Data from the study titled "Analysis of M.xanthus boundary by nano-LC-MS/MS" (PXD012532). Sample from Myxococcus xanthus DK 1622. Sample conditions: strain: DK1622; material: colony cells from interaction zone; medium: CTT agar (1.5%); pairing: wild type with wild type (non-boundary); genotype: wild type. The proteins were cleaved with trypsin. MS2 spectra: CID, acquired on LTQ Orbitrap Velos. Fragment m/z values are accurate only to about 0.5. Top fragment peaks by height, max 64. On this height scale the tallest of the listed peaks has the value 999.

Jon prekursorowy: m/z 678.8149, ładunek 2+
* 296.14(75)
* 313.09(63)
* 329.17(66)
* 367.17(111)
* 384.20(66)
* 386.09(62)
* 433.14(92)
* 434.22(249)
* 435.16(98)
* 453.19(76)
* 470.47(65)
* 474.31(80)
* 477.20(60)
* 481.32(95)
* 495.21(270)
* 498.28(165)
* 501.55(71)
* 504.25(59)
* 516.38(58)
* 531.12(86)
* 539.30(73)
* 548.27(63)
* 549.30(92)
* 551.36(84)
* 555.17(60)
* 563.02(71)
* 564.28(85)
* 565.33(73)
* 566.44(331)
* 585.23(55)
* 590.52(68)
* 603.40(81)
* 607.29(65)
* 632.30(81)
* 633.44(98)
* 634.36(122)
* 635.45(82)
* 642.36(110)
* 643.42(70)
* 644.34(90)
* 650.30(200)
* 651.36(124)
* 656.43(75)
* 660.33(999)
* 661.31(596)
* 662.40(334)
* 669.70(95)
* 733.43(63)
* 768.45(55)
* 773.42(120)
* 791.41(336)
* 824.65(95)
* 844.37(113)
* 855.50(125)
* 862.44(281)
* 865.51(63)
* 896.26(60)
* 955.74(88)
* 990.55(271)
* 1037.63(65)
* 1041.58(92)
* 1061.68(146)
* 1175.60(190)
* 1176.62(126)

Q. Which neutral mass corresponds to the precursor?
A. The value is 1355.615 Da, the product of (m/z − 1.00728) and 2.

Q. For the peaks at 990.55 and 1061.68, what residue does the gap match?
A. The gap equals 71.13 and corresponds to alanine (A), which has a residue mass of 71.04.

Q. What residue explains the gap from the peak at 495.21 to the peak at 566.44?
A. The distance between the peaks is 71.23, which fits the residue mass of alanine (A), 71.04.

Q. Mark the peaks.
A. 296.14 [y2 +NY] | 367.17 [y3 +A] | 495.21 [y4 +Q] | 566.44 [y5 +A] | 865.51 [y7 +WL] | 1037.63 [y9 +DG] | 791.41 [b7] | 862.44 [b8 +A] | 990.55 [b9 +Q] | 1061.68 [b10 +A] | 1175.60 [b11 +N] | 477.20 [y4-H2O] | 548.27 [y5-H2O] | 549.30 [y5-NH3] | 474.31 [b5-H2O] | 660.33 [b6-H2O] | 773.42 [b7-H2O] | 844.37 [b8-H2O] | 650.30 [a6] | 669.70 [p-H2O++] | 1176.62 [b11 13C]

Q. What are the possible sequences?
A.
#1 TFADGWLAQANY - confident, 99%

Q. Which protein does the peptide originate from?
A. TonB-dependent transporter Oar (oar, P38370), residues 836 to 847; the same sequence is also encoded elsewhere (other genes: 2).

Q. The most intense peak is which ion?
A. m/z 660.33 = b6-H2O; the first 6 residues (TFADGW), charge 1+ after loss of water.